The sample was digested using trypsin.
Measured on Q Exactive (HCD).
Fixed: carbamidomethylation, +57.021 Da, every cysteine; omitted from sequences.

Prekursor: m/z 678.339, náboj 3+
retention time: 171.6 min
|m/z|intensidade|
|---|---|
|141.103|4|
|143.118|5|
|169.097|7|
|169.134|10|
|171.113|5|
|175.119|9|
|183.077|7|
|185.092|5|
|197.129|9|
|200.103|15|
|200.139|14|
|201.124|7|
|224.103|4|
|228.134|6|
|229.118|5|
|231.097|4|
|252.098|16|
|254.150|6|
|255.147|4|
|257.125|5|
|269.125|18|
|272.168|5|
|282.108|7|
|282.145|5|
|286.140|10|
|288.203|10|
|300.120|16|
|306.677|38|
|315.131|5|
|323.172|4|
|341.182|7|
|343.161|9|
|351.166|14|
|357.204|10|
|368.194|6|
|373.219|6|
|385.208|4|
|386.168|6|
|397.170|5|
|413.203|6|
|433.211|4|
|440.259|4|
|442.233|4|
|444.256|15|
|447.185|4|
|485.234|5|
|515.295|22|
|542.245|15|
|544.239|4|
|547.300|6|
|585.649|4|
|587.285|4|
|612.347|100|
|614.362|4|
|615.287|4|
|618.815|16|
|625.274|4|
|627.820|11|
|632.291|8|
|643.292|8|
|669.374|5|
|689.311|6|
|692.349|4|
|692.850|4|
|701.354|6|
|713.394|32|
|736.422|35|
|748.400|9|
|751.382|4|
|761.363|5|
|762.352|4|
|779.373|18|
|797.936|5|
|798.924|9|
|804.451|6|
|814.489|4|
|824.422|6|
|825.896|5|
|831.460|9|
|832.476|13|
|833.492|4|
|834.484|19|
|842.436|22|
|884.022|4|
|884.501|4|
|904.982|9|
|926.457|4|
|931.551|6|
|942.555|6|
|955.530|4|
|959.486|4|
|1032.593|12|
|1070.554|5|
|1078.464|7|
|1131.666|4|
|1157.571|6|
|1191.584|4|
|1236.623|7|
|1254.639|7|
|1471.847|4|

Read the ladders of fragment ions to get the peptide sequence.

The precursor at m/z 678.339, charge 3+, has a neutral mass of 2031.995 Da.

For the y series, read from the C-terminus and start from water plus a proton (19.018):
y1 175.119: +156.101 = R
y3 373.219: +198.100 = a gap that fits P + T (order open)
y4 444.256: +71.037 = A
y5 515.295: +71.039 = A
y6 612.347: +97.052 = P
y7 713.394: +101.047 = T
y8 842.436: +129.042 = E
y9 955.530: +113.094 = L/I
y10 1070.554: +115.024 = D
y11 1157.571: +87.017 = S
y12 1254.639: +97.068 = P
Difference between MH+ and the last y ion: 778.36 = an unassigned stretch

In the b series, reading runs from the N-terminus and begins at a proton (1.007):
b2 200.103: +199.096 = a gap that fits A + Q (order open)
b3 257.125: +57.022 = G
b4 386.168: +129.043 = E
b5 485.234: +99.066 = V
b7 779.373: +294.139 = maybe F + F

Combined: [199.096]GEV[294.139]PSDLETPAA[198.100]R. These steps give only the mass of each gap. Each L may be isoleucine.

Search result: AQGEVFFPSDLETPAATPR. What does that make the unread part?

AQ accounts for the 199.096 gap (calc. 199.096).
FF accounts for the 294.139 gap (calc. 294.137).
TP accounts for the 198.100 gap (calc. 198.100).
The peptide's calculated mass is 2031.990 Da.

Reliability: near certain, 99%
Matched peaks:
612.347	y6
306.677	y6²⁺
713.394	y7
842.436	y8
515.295	y5
779.373	b7
618.815	y12-H2O²⁺
300.120	int(PSD)
200.103	b2
542.245	int(PSDLE)
444.256	y4
627.820	y12²⁺
286.140	int(GEV)
357.204	y7²⁺
175.119	y1
643.292	int(PSDLET)
341.182	int(TPAA)
169.097	int(PA)
183.077	b2-NH3
1236.623	y12-H2O
1254.639	y12
201.124	int(EV-CO)
282.108	int(PSD-H2O)
413.203	int(PSDL)
386.168	b4
373.219	y3
824.422	y15²⁺
1157.571	y11
701.354	y13²⁺
485.234	b5
761.363	b7-H2O
229.118	int(EV)
185.092	int(PS)
315.131	int(QGE)
257.125	b3
1070.554	y10
692.850	y13-H2O²⁺ isotope
762.352	b7-NH3
447.185	int(FPSD)
433.211	int(GEVF)
955.530	y9
141.103	int(PA-CO)
751.382	a7
255.147	y2-NH3
692.349	y13-H2O²⁺
231.097	int(ET)